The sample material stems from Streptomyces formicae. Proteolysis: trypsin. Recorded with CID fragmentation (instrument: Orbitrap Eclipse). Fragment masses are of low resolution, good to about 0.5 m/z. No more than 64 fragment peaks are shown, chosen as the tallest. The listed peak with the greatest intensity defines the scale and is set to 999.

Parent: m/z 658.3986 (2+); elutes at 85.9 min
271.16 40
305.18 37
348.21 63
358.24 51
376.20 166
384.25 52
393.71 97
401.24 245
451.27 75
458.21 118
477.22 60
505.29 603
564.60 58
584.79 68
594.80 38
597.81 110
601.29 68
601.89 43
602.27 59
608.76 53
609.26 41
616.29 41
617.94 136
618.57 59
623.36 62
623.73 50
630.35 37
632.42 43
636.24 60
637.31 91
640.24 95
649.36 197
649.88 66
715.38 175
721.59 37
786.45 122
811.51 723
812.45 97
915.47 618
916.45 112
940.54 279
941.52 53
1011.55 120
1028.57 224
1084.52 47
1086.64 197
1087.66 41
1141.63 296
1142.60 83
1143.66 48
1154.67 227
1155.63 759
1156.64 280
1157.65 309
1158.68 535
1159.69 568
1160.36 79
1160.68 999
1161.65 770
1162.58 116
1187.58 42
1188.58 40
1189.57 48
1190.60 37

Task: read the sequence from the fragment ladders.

The precursor m/z of 658.3986 at charge 2+ translates to a neutral mass of 1314.783 Da.

Series: y; read from: C-terminus; start: water plus a proton (19.018):
y? 401.24: +382.22 = an unread stretch
y? 601.29: +200.05 = tentatively A + E, or L/I + S, or T + V, order unknown
y? 811.51: +210.22 = tentatively L/I + P, order unknown
y? 940.54: +129.03 = E
Remaining mass between the last y ion and MH+: 375.25 = A with the terminal +304.21

b ions read from the N-terminal end; the starting point is a proton (1.007):
b1 376.20: +375.19 = A with the terminal +304.21
b2 505.29: +129.09 = E
b4 715.38: +210.09 = tentatively L/I + P, order unknown
b5 786.45: +71.07 = A
b6 915.47: +129.02 = E
b7 1028.57: +113.10 = L/I
b8 1141.63: +113.06 = L/I
The gap from the last b ion to the whole peptide (MH+, less water) is 156.15, which corresponds to R

These steps get as far as (+304.21)-AE{210.09}AELLR, leaving the gaps open. I and L are not distinguished.

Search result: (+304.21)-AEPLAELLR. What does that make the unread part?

- PL: calculated 210.137, observed 210.09
Peptide mass: 1314.783 Da (calculated).

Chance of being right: 99%
Peak annotations: 401.24 [y3 +LLR], 601.29 [y5 +AE], 811.51 [y7 +PL], 940.54 [y8 +E], 376.20 [b1 +(+304.21)-A], 505.29 [b2 +E], 715.38 [b4 +PL], 786.45 [b5 +A], 915.47 [b6 +E], 1028.57 [b7 +L], 1141.63 [b8 +L], 271.16 [y2-NH3], 384.25 [y3-NH3], 348.21 [a1], 477.22 [a2], 649.36 [precursor-H2O++], 812.45 [y7 isotope], 916.45 [b6 isotope], 941.52 [y8 isotope], 1142.60 [b8 isotope]